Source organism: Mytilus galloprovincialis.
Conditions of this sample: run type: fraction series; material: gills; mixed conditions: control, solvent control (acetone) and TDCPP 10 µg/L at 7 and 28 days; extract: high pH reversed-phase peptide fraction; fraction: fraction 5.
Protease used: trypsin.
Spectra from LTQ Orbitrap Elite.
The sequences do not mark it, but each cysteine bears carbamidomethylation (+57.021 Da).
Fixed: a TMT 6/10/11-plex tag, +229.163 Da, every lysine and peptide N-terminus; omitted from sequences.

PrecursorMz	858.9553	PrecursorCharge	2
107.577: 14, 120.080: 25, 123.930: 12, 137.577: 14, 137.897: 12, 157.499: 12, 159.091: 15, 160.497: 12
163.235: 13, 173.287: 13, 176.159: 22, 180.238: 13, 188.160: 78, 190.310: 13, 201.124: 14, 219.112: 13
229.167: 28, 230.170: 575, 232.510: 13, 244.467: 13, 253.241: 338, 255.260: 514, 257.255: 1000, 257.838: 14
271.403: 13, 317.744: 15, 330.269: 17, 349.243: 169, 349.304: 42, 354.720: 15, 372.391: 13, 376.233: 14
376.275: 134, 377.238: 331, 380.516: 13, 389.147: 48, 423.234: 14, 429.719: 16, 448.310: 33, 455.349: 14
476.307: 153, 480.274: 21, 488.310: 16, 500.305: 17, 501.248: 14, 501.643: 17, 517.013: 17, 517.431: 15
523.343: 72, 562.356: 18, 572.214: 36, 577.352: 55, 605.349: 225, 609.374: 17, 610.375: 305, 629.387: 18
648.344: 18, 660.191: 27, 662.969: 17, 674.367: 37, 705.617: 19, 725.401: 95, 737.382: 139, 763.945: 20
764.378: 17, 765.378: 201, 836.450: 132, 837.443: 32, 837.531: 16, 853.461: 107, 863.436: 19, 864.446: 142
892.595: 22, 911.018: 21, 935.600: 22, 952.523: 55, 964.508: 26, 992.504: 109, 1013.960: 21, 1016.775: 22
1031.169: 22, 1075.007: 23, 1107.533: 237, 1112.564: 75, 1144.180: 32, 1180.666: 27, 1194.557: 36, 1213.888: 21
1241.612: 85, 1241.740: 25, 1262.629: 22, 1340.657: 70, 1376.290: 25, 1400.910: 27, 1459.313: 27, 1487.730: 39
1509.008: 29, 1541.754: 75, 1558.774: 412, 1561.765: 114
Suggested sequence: FVECVQDSFK
How sure: 0.99
Modifications: only the fixed ones
Chemical formula: C72[13C]8H123N15[15N]2O22S
Share of listed intensity explained: 49%
Cleavages seen: 9 of 9
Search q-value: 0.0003
Observed mass: 1715.896 Da
Fragment matches: 376.275 -> y(1), 523.343 -> y(2), 610.375 -> y(3), 725.401 -> y(4), 853.461 -> y(5), 952.523 -> y(6), 1112.564 -> y(7), 1241.612 -> y(8), 1340.657 -> y(9), 377.238 -> b(1), 476.307 -> b(2), 605.349 -> b(3), 765.378 -> b(4), 864.446 -> b(5), 992.504 -> b(6), 1107.533 -> b(7), 1194.557 -> b(8), 349.243 -> a(1), 448.310 -> a(2), 577.352 -> a(3), 737.382 -> a(4), 836.450 -> a(5), 964.508 -> a(6), 389.147 -> int(VEC), 120.080 -> imm F, 230.170 -> cleaved tag